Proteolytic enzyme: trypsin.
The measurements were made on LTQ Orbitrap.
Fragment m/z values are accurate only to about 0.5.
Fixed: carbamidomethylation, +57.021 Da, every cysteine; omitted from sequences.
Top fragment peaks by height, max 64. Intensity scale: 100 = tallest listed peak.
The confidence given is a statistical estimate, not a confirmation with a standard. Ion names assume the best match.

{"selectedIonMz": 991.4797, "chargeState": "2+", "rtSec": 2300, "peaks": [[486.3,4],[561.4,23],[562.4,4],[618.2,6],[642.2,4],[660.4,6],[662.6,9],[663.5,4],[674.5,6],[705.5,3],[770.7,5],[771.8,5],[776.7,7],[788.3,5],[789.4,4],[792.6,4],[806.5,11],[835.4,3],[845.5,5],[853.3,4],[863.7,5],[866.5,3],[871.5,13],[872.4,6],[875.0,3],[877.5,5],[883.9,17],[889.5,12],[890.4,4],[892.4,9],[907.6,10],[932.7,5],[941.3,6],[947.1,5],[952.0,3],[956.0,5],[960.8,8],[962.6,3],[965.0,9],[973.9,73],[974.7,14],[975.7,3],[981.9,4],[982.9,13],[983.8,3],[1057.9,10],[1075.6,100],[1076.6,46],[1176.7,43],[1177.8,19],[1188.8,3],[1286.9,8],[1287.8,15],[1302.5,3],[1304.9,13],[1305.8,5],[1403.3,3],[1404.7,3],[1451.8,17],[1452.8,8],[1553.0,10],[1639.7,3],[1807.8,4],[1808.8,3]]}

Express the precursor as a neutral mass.
1980.945 Da [(m/z − 1.00728) × 2].

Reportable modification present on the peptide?
Modifications to report: none.

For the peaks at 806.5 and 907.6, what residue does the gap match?
A difference of 101.1 is observed; it matches threonine (T), residue mass 101.0.

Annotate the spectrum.
| m/z | ion |
|---|---|
| 561.4 | y5 |
| 662.6 | y6 |
| 776.7 | y7 |
| 877.5 | y8 |
| 1075.6 | y10 |
| 1176.7 | y11 |
| 1304.9 | y12 |
| 1451.8 | y13 |
| 1553.0 | y14 |
| 892.4 | y17^2+ |
| 941.3 | y18^2+ |
| 806.5 | b8 |
| 907.6 | b9 |
| 1286.9 | y12-H2O |
| 1287.8 | y12-NH3 |
| 660.4 | b7-H2O |
| 889.5 | b9-H2O |
| 1188.8 | b12-H2O |
| 1404.7 | b14-NH3 |
| 982.9 | parent-H2O^2+ |
| 562.4 | y5 M+1 |
| 663.5 | y6 M+1 |
| 1076.6 | y10 M+1 |
| 1177.8 | y11 M+1 |
| 1305.8 | y12 M+1 |
| 1452.8 | y13 M+1 |

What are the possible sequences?
TPGSSTFQTPTTNTPTTSR, probability 99%